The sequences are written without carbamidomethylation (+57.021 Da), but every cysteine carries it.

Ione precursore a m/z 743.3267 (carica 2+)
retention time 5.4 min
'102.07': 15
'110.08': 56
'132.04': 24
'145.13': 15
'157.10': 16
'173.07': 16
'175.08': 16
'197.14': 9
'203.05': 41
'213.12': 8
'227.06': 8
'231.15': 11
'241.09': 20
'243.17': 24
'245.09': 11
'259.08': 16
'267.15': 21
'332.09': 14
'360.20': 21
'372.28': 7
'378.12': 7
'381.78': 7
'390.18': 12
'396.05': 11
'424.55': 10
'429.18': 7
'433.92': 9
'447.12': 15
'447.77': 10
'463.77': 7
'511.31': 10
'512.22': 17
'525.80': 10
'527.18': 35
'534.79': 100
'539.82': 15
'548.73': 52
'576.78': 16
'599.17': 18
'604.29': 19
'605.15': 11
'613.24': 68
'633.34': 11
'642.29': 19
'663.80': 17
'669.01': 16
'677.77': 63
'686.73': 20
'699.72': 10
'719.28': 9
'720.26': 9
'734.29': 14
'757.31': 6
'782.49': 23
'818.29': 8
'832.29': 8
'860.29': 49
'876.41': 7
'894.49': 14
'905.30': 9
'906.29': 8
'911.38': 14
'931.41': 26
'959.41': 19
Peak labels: 110.08 = immonium H, 132.04 = y1, 175.08 = a2, 203.05 = b2, 332.09 = b3, 372.28 = y3-H2O, 390.18 = y3, 429.18 = b4-H2O, 447.12 = b4, 527.18 = y4, 548.73 = b9 2+, 613.24 = b10 2+, 642.29 = y10 2+, 677.77 = b11 2+, 734.29 = prec-H2O 2+, 782.49 = y6, 832.29 = a7, 860.29 = b7, 911.38 = y7, 931.41 = a8, 959.41 = b8
Peptide: SDEDQERVHEEL, very strong
Modifications: none
Chemical formula: C59H92N18O27
Precursor mass error: +0.6 ppm
Explained intensity: 48%
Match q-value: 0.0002
Neutral mass: 1484.639 Da
Residues the ladder does not order: S1-D2

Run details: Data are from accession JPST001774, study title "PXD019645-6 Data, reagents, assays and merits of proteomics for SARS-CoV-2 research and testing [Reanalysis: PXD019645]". Cell line lysates digested to peptides, analysed on an Orbitrap Fusion Lumos; includes stable isotope labelled and PRM assays; these runs are reprocessed search results. Digestion protease: trypsin. The data come from Orbitrap Fusion Lumos. Fragment m/z values are accurate only to about 0.5.